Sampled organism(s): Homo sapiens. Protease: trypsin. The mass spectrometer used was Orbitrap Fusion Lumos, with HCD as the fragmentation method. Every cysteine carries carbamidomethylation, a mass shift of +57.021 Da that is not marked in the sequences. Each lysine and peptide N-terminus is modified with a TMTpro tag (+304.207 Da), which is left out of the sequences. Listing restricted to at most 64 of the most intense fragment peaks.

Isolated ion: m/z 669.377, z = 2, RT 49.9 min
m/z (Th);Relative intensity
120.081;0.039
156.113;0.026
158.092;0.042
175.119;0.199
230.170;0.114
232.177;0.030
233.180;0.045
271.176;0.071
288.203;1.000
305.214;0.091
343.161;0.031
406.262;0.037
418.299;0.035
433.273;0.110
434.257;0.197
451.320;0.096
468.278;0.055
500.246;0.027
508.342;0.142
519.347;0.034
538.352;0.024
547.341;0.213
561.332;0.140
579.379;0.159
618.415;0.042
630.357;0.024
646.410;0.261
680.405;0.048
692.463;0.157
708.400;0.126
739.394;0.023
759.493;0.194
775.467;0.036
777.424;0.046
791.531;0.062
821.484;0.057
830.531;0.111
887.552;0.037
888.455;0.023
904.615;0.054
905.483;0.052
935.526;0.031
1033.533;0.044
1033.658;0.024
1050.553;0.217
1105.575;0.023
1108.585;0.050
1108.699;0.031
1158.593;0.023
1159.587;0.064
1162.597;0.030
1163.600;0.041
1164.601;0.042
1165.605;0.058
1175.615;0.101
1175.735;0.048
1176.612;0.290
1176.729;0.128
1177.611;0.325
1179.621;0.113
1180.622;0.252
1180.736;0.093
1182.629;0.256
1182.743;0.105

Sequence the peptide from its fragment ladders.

Since the precursor at m/z 669.377 has charge 2+, its neutral mass is 1336.739 Da.

We read the y series from the C-terminus, starting from water plus a proton (19.018):
y1 175.119: +156.101 = R
y2 288.203: +113.084 = L/I
y 630.357: +342.154 = a gap of unknown composition
y 777.424: +147.067 = F
y 905.483: +128.059 = Q
Step from the last y ion to MH+: 432.26 = Q with the terminal +304.21

Series: b; read from: N-terminus; start: a proton (1.007):
b1 433.273: +432.266 = Q with the terminal +304.21
b2 561.332: +128.059 = Q
b3 708.400: +147.068 = F
b4 821.484: +113.084 = L/I
b5 935.526: +114.042 = N
b6 1050.553: +115.027 = D
From the end of the b ladder to the whole peptide (MH+, less water): 269.18 = a gap that may be L/I + R (this step gives no order)

It matches QQFLNDLR, which is 1336.742 Da by calculation. These steps cannot tell L from I.

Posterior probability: 0.99
Fragment ions:
m/z 288.203: y2
m/z 1050.553: b6
m/z 175.119: y1
m/z 561.332: b2
m/z 708.400: b3
m/z 433.273: b1
m/z 305.214: cleaved tag
m/z 271.176: y2-NH3
m/z 821.484: b4
m/z 905.483: y7
m/z 680.405: a3
m/z 777.424: y6
m/z 1033.533: b6-NH3
m/z 158.092: y1-NH3
m/z 120.081: imm(F)
m/z 343.161: internal-LND
m/z 935.526: b5
m/z 500.246: y4-NH3
m/z 630.357: y5
m/z 888.455: y7-NH3